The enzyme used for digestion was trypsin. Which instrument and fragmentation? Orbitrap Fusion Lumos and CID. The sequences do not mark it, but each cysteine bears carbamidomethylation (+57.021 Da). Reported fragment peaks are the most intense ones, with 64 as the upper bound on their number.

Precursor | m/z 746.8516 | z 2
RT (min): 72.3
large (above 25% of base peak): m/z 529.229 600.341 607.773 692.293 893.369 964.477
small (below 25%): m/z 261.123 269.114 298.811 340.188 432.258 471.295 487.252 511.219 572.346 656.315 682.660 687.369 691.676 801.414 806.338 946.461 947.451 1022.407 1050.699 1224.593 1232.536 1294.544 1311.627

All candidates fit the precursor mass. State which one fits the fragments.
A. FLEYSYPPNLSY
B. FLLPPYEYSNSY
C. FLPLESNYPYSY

FLPLESNYPYSY, labeled C.

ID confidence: 99%
Assigned peaks:
269.11: y2
529.23: y4
692.29: y5
806.34: y6
893.37: y7
1022.41: y8
1232.54: y10
471.30: b4
600.34: b5
687.37: b6
801.41: b7
964.48: b8
1224.59: b10
1311.63: b11
511.22: y4-H2O
946.46: b8-H2O
947.45: b8-NH3
572.35: a5
261.12: YP internal
340.19: PLE internal